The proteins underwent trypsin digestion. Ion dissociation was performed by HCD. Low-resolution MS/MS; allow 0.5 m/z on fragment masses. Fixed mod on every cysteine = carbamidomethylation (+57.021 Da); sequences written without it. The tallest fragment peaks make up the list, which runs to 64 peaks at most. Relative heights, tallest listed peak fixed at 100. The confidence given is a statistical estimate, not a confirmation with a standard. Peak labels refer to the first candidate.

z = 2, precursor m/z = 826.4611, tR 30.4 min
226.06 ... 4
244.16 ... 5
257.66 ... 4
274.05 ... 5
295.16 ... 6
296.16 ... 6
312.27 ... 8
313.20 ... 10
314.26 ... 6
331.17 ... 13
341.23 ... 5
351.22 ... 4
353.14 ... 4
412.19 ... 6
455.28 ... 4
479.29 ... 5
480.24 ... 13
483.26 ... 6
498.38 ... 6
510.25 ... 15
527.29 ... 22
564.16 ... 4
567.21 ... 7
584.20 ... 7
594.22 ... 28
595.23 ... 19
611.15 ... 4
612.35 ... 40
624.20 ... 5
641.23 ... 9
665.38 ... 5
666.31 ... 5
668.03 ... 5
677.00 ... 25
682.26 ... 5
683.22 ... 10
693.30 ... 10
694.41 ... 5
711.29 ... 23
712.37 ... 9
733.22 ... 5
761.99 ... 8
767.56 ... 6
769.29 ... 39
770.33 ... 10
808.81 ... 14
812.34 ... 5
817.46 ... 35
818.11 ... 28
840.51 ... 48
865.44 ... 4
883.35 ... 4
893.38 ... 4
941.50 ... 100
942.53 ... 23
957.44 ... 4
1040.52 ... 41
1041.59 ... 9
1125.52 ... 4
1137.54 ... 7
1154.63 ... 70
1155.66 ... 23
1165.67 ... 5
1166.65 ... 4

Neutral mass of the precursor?
First m/z − 1.00728, then × 2: 1650.908 Da.

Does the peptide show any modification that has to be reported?
Affirmative: butyrylation on K4.

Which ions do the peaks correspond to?
- y2, 274.05
- y3, 331.17
- y5, 527.29
- y6, 641.23
- y7, 712.37
- y8, 769.29
- y9, 840.51
- y10, 941.50
- y11, 1040.52
- y12, 1154.63
- y13^2, 677.00
- y15^2, 761.99
- b4, 498.38
- b5, 612.35
- b6, 711.29
- b7, 812.34
- b8, 883.35
- b11, 1125.52
- y3-18, 313.20
- y4-18, 412.19
- y5-17, 510.25
- y12-17, 1137.54
- b4-18, 480.24
- b5-18, 594.22
- b6-18, 693.30
- b8-18, 865.44
- p-18^2, 817.46
- y8 isotope, 770.33
- y10 isotope, 942.53
- y11 isotope, 1041.59
- y12 isotope, 1155.66

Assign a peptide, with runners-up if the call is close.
{"EGLK[+70.0419]NVTAGANPVGVR": 0.90}

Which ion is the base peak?
What appears at m/z 941.50 is y10, namely the last 10 residues (TAGANPVGVR), charge 1+.